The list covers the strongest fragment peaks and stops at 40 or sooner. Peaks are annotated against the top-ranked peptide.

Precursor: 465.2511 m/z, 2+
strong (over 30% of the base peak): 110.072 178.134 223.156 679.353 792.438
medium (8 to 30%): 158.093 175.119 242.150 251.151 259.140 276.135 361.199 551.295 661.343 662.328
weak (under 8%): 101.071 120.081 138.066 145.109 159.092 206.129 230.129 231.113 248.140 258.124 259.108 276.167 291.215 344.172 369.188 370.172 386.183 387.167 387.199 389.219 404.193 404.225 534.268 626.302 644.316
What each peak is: 175.12 y1; 276.17 y2; 404.23 y3; 551.30 y4; 679.35 y5; 792.44 y6; 251.15 b2; 158.09 y1-NH3; 259.14 y2-NH3; 387.20 y3-NH3; 534.27 y4-NH3; 661.34 y5-H2O; 662.33 y5-NH3; 361.20 b3-H2O; 369.19 b6-H2O^2; 223.16 a2; 242.15 int(IQ); 248.14 int(QF-CO); 276.14 int(QF); 389.22 int(IQF); 404.19 int(QFQ); 101.07 immonium Q; 110.07 immonium H; 120.08 immonium F
Best match: HIQFQTR
Conf.: 99%
Close rivals: n/a
Elemental formula: C41H64N14O11 | Error: -0.3 ppm | Cleavages seen: 6 of 6

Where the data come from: Organism(s): Mus musculus. Sample conditions: material: sperm; itraq mix: Cmtm4 knockout and wild type. The sample was digested using trypsin. Data acquired on Q Exactive.